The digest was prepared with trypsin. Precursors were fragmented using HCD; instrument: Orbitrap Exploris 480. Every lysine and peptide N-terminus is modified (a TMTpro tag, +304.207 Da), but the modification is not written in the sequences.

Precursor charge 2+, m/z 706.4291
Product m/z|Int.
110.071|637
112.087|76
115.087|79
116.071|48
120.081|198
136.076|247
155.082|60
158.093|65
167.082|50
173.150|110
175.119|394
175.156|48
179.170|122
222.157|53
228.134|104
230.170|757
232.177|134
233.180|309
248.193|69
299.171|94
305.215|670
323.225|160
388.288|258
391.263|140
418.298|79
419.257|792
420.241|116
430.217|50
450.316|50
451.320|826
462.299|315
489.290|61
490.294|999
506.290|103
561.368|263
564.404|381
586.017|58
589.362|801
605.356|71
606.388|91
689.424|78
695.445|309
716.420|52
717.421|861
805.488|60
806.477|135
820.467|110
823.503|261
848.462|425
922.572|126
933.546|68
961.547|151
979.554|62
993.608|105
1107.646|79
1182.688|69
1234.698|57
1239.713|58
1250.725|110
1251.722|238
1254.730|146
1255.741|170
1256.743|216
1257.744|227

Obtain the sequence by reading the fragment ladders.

The precursor m/z of 706.4291 at charge 2+ translates to a neutral mass of 1410.844 Da.

The y series goes from the C-terminus, and its starting value is water plus a proton (19.018):
y1 451.320: +432.302 = K(+304.21)
y2 564.404: +113.084 = L/I
y3 695.445: +131.041 = M
y4 823.503: +128.058 = Q
y5 922.572: +99.069 = V
y6 993.608: +71.036 = A
Mass difference, last y ion to MH+: 418.24 = N with the terminal +304.21

b series, N-terminal residue first, counted from a proton (1.007):
b1 419.257: +418.250 = N with the terminal +304.21
b2 490.294: +71.037 = A
b3 589.362: +99.068 = V
b4 717.421: +128.059 = Q
b5 848.462: +131.041 = M
b6 961.547: +113.085 = L/I
Spacing between the final b ion and MH+ minus water: 432.29 = K(+304.21)

The matching peptide is NAVQMLK; 1410.851 Da is its calculated mass. The steps do not tell L from I, so the letters chosen there are not shown by the ladders.

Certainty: secure
Fragment matches: 228.134 -> internal VQ, 299.171 -> internal AVQ, 305.215 -> tag ion, 391.263 -> a1, 419.257 -> b1, 451.320 -> y1, 462.299 -> a2, 490.294 -> b2, 561.368 -> a3, 564.404 -> y2, 589.362 -> b3, 689.424 -> a4, 695.445 -> y3, 717.421 -> b4, 805.488 -> y4-H2O, 806.477 -> y4-NH3, 820.467 -> a5, 823.503 -> y4, 848.462 -> b5, 922.572 -> y5, 933.546 -> a6, 961.547 -> b6, 993.608 -> y6